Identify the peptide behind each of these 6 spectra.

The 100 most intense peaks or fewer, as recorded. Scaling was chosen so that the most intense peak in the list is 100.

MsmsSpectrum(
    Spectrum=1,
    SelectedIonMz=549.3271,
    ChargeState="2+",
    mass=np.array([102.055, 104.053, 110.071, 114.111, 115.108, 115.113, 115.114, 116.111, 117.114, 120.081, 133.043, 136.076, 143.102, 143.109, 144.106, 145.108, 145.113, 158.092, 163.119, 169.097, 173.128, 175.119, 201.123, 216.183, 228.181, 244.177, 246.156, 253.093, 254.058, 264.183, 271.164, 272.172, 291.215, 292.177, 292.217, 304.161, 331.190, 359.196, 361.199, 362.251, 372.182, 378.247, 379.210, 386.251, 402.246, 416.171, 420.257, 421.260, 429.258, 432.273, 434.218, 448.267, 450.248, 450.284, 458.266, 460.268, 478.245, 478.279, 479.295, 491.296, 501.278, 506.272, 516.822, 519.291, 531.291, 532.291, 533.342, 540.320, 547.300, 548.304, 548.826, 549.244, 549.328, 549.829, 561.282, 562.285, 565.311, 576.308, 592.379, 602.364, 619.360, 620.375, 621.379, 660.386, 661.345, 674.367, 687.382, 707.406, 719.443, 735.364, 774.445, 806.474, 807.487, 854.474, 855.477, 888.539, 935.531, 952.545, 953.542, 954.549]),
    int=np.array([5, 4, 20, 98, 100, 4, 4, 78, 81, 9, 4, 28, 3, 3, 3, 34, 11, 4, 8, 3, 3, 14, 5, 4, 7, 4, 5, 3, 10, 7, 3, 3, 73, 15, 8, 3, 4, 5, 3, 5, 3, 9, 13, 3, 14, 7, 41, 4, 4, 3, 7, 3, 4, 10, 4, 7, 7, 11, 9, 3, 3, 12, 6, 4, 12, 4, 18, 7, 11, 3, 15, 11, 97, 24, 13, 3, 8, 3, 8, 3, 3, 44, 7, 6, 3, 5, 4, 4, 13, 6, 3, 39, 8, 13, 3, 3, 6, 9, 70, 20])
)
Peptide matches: {"(itraq4)-FSVSIEK(itraq4)": 0.99}
Calculated mass: 1096.6372 Da; Species: Mus musculus; Neutral mass: 1096.640 Da
Assignments:
102.055 E immonium
114.111 tag reporter
115.108 tag reporter
115.113 tag reporter
115.114 tag reporter
116.111 tag reporter
117.114 tag reporter
120.081 F immonium
145.108 tag ion
173.128 int SI-CO
201.123 int SI
264.183 a1
291.215 y1
292.177 b1
292.217 y1 isotope
361.199 b2-H2O
379.210 b2
402.246 y2-H2O
420.257 y2
421.260 y2 isotope
450.284 a3
460.268 b3-H2O
478.279 b3
533.342 y3
540.320 precursor-H2O²⁺
547.300 b4-H2O
548.304 b4-H2O isotope
549.328 precursor²⁺
549.829 precursor²⁺ isotope
565.311 b4
602.364 y4-H2O
620.375 y4
621.379 y4 isotope
660.386 b5-H2O
719.443 y5
806.474 y6

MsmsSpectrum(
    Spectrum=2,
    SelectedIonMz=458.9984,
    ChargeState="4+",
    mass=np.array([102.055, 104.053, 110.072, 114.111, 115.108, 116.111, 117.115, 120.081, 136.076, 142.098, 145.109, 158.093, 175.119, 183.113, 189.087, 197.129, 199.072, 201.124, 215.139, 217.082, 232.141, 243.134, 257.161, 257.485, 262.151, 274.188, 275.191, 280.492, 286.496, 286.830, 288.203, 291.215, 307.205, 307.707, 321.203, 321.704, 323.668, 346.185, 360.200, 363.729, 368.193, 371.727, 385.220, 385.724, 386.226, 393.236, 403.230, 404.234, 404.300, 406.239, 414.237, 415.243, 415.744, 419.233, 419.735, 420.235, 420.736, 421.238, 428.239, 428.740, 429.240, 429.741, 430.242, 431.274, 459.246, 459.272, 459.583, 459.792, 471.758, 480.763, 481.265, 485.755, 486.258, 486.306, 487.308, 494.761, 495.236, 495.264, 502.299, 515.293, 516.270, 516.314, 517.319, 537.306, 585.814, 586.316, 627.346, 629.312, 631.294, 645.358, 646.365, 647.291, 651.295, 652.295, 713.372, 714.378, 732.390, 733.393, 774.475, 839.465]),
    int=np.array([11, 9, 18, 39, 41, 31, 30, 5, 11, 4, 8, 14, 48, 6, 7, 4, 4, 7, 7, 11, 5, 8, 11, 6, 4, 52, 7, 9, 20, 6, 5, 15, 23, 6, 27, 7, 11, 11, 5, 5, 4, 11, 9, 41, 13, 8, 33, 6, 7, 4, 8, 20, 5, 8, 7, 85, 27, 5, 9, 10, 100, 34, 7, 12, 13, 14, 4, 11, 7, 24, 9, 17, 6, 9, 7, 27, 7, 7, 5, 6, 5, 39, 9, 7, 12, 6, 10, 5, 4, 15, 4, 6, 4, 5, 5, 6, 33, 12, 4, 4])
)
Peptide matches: {"(itraq4)-SK(itraq4)HESMISELEVR": 0.99}
Calculated mass: 1831.9706 Da; Species: Mus musculus; Neutral mass: 1831.964 Da
Assignments:
102.055 E immonium
104.053 M immonium
110.072 H immonium
114.111 tag reporter
115.108 tag reporter
116.111 tag reporter
117.115 tag reporter
145.109 tag ion
158.093 y1-NH3
175.119 y1
183.113 int IS-H2O
189.087 int ES-CO
199.072 int ES-H2O
201.124 int IS
215.139 int EL-CO
217.082 int ES
232.141 b1
243.134 int EL
257.161 y2-NH3
257.485 b4³⁺
274.188 y2
275.191 y2 isotope
286.496 b5³⁺
286.830 b5³⁺ isotope
321.203 b3²⁺
321.704 b3²⁺ isotope
385.220 y3-H2O
385.724 b4²⁺
386.226 b4²⁺ isotope
403.230 y3
404.234 y3 isotope
414.237 y7-H2O²⁺
420.235 b5-H2O²⁺
420.736 b5-H2O²⁺ isotope
421.238 b5-H2O²⁺ 2nd isotope
429.240 b5²⁺
429.741 b5²⁺ isotope
430.242 b5²⁺ 2nd isotope
485.755 b6-H2O²⁺
486.258 b6-H2O²⁺ isotope
494.761 b6²⁺
495.264 b6²⁺ isotope
516.314 y4
517.319 y4 isotope
585.814 b8-H2O²⁺
586.316 b8-H2O²⁺ isotope
627.346 y5-H2O
645.358 y5
646.365 y5 isotope
714.378 y6-H2O
732.390 y6
733.393 y6 isotope
839.465 b5-H2O

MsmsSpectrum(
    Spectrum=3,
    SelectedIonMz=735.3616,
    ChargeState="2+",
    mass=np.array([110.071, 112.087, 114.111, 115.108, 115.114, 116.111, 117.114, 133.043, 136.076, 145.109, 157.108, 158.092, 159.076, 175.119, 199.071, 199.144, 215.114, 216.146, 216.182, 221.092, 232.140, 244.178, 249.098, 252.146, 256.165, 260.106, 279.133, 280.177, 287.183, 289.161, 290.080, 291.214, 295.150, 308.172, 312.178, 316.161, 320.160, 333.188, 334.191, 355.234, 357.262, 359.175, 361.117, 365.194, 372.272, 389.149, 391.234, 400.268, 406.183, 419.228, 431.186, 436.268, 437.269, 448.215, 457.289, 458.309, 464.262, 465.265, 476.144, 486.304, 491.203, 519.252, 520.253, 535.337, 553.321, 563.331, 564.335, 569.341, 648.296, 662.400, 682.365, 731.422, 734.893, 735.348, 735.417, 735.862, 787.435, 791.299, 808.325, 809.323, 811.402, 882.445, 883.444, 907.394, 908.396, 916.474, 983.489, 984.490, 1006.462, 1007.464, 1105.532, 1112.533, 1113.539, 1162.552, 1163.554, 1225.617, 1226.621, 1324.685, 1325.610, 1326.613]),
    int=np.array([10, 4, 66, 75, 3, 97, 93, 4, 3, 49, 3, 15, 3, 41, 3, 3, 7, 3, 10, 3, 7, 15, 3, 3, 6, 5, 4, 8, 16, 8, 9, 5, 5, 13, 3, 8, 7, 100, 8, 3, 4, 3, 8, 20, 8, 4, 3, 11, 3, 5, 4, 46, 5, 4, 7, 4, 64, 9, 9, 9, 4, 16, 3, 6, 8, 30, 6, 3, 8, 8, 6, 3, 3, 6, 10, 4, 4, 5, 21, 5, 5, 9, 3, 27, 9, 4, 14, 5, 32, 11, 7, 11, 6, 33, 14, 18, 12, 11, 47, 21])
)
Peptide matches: {"(itraq4)-YGVVVC(cam)EADTGR": 0.99}
Calculated mass: 1468.7102 Da; Species: Mus musculus; Neutral mass: 1468.709 Da
Assignments:
112.087 R-NH3 immonium
114.111 tag reporter
115.108 tag reporter
115.114 tag reporter
116.111 tag reporter
117.114 tag reporter
133.043 C(cam) immonium
136.076 Y immonium
145.109 tag ion
157.108 y1-H2O
158.092 y1-NH3
159.076 int TG
175.119 y1
199.144 int VV
215.114 y2-NH3
232.140 y2
256.165 int GVV
260.106 int VC(cam)
280.177 a1
290.080 int C(cam)E
308.172 b1
316.161 y3-NH3
333.188 y3
334.191 y3 isotope
355.234 int GVVV
359.175 int VVC(cam)
361.117 int C(cam)EA
365.194 b2
389.149 int VC(cam)E
431.186 y4-NH3
436.268 a3
437.269 a3 isotope
448.215 y4
464.262 b3
465.265 b3 isotope
476.144 int C(cam)EAD
519.252 y5
520.253 y5 isotope
535.337 a4
563.331 b4
564.335 b4 isotope
648.296 y6
662.400 b5
791.299 y7-NH3
808.325 y7
809.323 y7 isotope
907.394 y8
908.396 y8 isotope
1006.462 y9
1007.464 y9 isotope
1105.532 y10
1162.552 y11
1163.554 y11 isotope

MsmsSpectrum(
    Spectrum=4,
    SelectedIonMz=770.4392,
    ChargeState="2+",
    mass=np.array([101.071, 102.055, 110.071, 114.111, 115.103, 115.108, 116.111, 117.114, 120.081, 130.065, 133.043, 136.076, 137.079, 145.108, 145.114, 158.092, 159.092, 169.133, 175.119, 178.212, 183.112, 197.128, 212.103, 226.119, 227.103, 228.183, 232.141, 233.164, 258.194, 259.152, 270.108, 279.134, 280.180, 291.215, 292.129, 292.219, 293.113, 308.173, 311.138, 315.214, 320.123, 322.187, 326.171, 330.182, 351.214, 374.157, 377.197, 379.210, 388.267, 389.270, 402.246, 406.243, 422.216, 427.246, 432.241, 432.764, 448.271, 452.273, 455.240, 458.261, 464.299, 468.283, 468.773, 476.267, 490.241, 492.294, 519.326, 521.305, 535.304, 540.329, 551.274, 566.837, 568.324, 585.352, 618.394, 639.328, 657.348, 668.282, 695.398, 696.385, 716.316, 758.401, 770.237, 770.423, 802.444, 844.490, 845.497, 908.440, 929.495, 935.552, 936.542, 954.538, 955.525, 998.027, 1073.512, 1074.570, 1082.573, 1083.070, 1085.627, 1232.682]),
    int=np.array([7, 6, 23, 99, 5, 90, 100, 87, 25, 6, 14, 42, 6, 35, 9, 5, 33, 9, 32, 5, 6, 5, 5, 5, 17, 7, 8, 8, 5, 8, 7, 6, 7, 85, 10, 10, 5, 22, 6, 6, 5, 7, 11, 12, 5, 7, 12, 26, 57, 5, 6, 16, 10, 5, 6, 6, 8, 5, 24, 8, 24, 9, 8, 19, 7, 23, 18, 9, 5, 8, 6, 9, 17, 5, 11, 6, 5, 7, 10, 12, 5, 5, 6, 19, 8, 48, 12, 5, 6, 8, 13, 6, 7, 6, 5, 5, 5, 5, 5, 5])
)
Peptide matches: {"(itraq4)-YFLQPEVLDK(itraq4)": 0.99}
Calculated mass: 1538.8588 Da; Species: Mus musculus; Neutral mass: 1538.864 Da
Assignments:
101.071 Q immonium
102.055 E immonium
114.111 tag reporter
115.103 tag reporter
115.108 tag reporter
116.111 tag reporter
117.114 tag reporter
120.081 F immonium
136.076 Y immonium
137.079 Y immonium isotope
145.108 tag ion
280.180 a1
291.215 y1
292.219 y1 isotope
308.173 b1
326.171 int PEV
406.243 y2
427.246 a2
455.240 b2
519.326 y3
540.329 a3
568.324 b3
618.394 y4
696.385 b4
844.490 y6
845.497 y6 isotope
954.538 y7-H2O
955.525 y7-NH3
1085.627 y8

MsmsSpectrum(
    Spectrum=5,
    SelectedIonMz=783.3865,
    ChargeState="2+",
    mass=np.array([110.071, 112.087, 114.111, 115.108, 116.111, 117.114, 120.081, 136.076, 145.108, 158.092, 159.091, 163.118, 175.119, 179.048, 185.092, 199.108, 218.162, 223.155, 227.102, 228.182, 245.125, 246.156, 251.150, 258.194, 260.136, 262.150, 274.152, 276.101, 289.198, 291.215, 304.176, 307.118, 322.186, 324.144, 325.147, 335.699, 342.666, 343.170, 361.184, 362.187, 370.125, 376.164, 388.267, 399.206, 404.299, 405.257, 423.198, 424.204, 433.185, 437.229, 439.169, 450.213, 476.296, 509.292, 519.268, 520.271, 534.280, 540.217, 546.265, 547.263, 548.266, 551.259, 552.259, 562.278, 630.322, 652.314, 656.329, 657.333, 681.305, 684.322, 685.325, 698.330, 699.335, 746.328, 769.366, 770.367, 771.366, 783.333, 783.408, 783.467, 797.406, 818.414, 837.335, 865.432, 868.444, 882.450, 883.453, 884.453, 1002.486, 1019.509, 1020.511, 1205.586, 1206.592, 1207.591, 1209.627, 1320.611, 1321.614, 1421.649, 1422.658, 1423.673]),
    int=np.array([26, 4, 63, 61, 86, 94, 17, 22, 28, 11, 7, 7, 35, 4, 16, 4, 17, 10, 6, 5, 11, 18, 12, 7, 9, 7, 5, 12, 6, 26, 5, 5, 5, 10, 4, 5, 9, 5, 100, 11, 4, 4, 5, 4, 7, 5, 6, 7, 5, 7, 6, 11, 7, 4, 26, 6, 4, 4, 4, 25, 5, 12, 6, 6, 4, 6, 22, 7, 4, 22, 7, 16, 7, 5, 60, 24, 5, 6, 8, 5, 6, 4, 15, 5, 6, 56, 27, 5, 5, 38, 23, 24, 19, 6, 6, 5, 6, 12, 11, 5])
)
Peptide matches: {"(itraq4)-TDWHLAFTGMSR": 0.99}
Calculated mass: 1564.7578 Da; Species: Mus musculus; Neutral mass: 1564.758 Da
Assignments:
110.071 H immonium
112.087 R-NH3 immonium
114.111 tag reporter
115.108 tag reporter
116.111 tag reporter
117.114 tag reporter
120.081 F immonium
145.108 tag ion
158.092 y1-NH3
159.091 W immonium
175.119 y1
218.162 a1
223.155 int HL-CO
245.125 y2-NH3
246.156 b1
251.150 int HL
262.150 y2
276.101 int GMS
322.186 int HLA
324.144 int WH
325.147 int WH isotope
361.184 b2
362.187 b2 isotope
376.164 y3-NH3
433.185 y4-NH3
437.229 int WHL
439.169 int DWH
450.213 y4
519.268 a3
520.271 a3 isotope
547.263 b3
548.266 b3 isotope
551.259 y5
552.259 int DWHL
656.329 a4
657.333 a4 isotope
681.305 y6-NH3
684.322 b4
685.325 b4 isotope
698.330 y6
699.335 y6 isotope
769.366 y7
770.367 y7 isotope
771.366 y7 2nd isotope
797.406 b5
868.444 b6
882.450 y8
883.453 y8 isotope
884.453 y8 2nd isotope
1002.486 y9-NH3
1019.509 y9
1020.511 y9 isotope
1205.586 y10
1206.592 y10 isotope
1207.591 y10 2nd isotope
1320.611 y11
1321.614 y11 isotope

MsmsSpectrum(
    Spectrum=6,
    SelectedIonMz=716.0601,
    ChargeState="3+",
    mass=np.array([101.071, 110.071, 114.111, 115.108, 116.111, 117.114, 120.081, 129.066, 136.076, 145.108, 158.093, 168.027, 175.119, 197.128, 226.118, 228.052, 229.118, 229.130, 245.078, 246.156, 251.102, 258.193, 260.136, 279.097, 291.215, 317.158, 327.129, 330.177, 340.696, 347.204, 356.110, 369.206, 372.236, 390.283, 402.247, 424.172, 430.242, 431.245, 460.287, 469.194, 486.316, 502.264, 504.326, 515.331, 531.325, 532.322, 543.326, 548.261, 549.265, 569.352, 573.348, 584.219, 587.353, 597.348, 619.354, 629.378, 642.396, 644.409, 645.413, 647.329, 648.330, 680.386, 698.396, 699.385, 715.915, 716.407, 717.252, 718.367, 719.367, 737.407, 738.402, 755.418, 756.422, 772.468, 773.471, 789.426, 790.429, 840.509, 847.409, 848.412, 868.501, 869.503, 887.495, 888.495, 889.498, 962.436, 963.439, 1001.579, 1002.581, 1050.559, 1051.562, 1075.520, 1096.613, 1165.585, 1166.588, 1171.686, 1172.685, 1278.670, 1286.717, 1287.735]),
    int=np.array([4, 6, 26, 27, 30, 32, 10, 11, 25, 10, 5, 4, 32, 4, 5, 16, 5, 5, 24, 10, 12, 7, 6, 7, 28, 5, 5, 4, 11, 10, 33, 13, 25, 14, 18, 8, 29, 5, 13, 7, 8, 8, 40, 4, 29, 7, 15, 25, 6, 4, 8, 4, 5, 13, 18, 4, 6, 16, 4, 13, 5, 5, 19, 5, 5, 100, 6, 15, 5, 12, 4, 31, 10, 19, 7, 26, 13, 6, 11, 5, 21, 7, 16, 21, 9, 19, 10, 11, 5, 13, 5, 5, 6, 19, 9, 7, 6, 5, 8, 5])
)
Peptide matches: {"(itraq4)-LNPQTGLIDYDQLALTAR": 0.99}
Calculated mass: 2145.1552 Da; Species: Mus musculus; Neutral mass: 2145.158 Da
Assignments:
101.071 Q immonium
114.111 tag reporter
115.108 tag reporter
116.111 tag reporter
117.114 tag reporter
136.076 Y immonium
145.108 tag ion
158.093 y1-NH3
175.119 y1
229.130 y2-NH3
246.156 y2
258.193 b1
330.177 y3-NH3
347.204 y3
372.236 b2
460.287 y4
531.325 y5
569.352 a4
597.348 b4
644.409 y6
645.413 y6 isotope
680.386 b5-H2O
698.396 b5
737.407 b6-H2O
755.418 b6
756.422 b6 isotope
772.468 y7
773.471 y7 isotope
840.509 a7
868.501 b7
869.503 b7 isotope
887.495 y8
1050.559 y9
1051.562 y9 isotope
1096.613 b9
1165.585 y10
1166.588 y10 isotope
1278.670 y11

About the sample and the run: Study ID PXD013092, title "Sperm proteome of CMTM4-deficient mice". Organism: Mus musculus. Enzymatic digestion was performed using trypsin. Data acquired on Q Exactive.